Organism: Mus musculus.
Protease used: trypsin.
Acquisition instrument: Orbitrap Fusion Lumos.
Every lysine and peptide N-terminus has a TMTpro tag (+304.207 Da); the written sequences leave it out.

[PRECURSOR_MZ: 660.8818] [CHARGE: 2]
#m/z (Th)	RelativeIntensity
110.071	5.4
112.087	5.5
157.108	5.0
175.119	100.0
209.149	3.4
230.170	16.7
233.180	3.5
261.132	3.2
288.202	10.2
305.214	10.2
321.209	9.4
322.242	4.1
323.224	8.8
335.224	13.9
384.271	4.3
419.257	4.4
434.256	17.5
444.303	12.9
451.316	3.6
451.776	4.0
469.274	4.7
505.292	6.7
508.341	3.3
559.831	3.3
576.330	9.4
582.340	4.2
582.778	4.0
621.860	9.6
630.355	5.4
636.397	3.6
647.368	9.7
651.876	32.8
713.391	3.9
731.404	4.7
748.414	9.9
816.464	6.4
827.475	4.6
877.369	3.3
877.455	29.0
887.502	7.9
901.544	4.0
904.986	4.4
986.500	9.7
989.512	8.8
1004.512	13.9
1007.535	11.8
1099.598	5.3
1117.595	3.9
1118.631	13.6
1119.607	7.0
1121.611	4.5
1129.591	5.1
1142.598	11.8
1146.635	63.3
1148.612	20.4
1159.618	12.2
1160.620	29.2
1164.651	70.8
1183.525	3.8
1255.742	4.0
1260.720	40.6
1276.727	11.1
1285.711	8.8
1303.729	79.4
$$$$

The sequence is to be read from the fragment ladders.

The precursor at m/z 660.8818, charge 2+, has a neutral mass of 1319.749 Da.

In the y series, reading runs from the C-terminus and begins at water plus a proton (19.018):
y1 175.119: +156.101 = R
y3 444.303: +269.184 = possibly L/I + R
y ion 816.464: +372.161 = perhaps W + W
y ion 887.502: +71.038 = A
Intact peptide (MH+) less the final y ion: 433.25 = E with the terminal +304.21

b series, N-terminal residue first, counted from a proton (1.007):
b1 434.256: +433.249 = E with the terminal +304.21
b2 505.292: +71.036 = A
b3 576.330: +71.038 = A
b4 647.368: +71.038 = A
b5 748.414: +101.046 = T
b6 877.455: +129.041 = E
b8 1146.635: +269.180 = possibly L/I + R
Mass difference, last b ion to MH+ minus H2O: 156.11 = R

Partial sequence: EAAATE[269.180]R.

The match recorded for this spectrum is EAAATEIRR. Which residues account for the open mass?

269.180: IR, 269.185 by calculation
Calculated mass 1319.748 Da; observed 1319.749 Da.

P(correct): 95%
Ion assignments: 112.09 -> imm(R-NH3); 157.11 -> y1-H2O; 175.12 -> y1; 305.21 -> whole tag; 434.26 -> b1; 444.30 -> y3; 505.29 -> b2; 576.33 -> b3; 647.37 -> b4; 651.88 -> p-H2O++; 748.41 -> b5; 816.46 -> y7; 877.46 -> b6; 887.50 -> y8; 1146.64 -> b8